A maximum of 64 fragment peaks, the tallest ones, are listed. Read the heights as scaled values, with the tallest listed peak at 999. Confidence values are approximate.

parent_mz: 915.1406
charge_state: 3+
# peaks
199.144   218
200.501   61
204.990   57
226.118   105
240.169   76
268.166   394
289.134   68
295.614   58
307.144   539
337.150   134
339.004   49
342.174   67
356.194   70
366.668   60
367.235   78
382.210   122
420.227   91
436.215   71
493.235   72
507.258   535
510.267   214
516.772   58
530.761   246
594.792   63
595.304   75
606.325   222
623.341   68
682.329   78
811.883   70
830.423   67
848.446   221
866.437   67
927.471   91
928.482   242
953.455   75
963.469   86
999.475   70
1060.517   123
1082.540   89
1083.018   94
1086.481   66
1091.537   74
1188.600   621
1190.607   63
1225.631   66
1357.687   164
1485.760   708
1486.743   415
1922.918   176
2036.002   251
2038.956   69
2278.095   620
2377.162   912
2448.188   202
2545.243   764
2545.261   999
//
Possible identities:
1) VVPAVNQIENH[Carbamidomethyl]PSLPQDEIVSLC[Carbamidomethyl]K (prob. 60%)
2) VVPAVNQIE[Carbamidomethyl]NHPSLPQDEIVSLC[Carbamidomethyl]K (prob. 15%)
Localization is not certain.
Measured neutral mass: 2742.400 Da
Assignments for the first candidate:
* 199.144 = b2
* 226.118 = PQ internal
* 268.166 = VPA internal
* 289.134 = y2-H2O
* 307.144 = y2
* 342.174 = VNQ internal
* 356.194 = NQI internal
* 367.235 = b4
* 382.210 = PAVN internal
* 420.227 = y3
* 507.258 = y4
* 510.267 = PAVNQ internal
* 594.792 = y10^2
* 606.325 = y5
* 848.446 = y7
* 953.455 = y16-NH3^2
* 963.469 = y8
* 1082.540 = y18^2
* 1091.537 = y9
* 1188.600 = y10
* 1485.760 = y13
* 1922.918 = y16
* 2036.002 = y17
* 2278.095 = y19
* 2377.162 = y20
* 2448.188 = y21
* 2545.261 = y22

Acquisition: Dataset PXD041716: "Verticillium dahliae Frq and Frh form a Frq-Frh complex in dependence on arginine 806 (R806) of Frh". Taxonomy: Verticillium dahliae JR2. The sample: strain: JR2; material: mycelium; medium: simulated xylem medium; time: 2 days; extract: GFP pull-down eluate. enzyme=trypsin. Note that the instrument was Q Exactive HF. Processing: isotope clusters collapsed and converted to charge 1; other peaks left as measured.